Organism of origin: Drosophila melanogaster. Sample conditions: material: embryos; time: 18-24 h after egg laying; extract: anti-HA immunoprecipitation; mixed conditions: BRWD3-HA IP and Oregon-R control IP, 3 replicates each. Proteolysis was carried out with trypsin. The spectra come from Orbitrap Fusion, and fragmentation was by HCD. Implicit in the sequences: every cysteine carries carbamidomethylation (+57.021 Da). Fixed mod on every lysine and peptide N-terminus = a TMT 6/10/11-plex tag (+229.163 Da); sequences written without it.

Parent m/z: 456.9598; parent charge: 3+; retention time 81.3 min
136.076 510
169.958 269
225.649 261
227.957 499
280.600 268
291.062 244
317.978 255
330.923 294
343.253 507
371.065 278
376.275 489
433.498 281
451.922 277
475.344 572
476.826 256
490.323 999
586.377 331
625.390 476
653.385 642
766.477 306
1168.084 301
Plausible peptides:
1. LFYLQVK (confident, 99%)
Formula: C62[13C]8H111N11[15N]2O14
Mass error: -0.5 ppm
Explained intensity: 54%
Observed mass: 1367.858 Da
Fragment assignments: 136.08 -> Y immonium; 343.25 -> b1+; 376.28 -> y1+; 475.34 -> y2+; 490.32 -> b2+; 586.38 -> y3-NH3+; 625.39 -> a3+; 653.39 -> b3+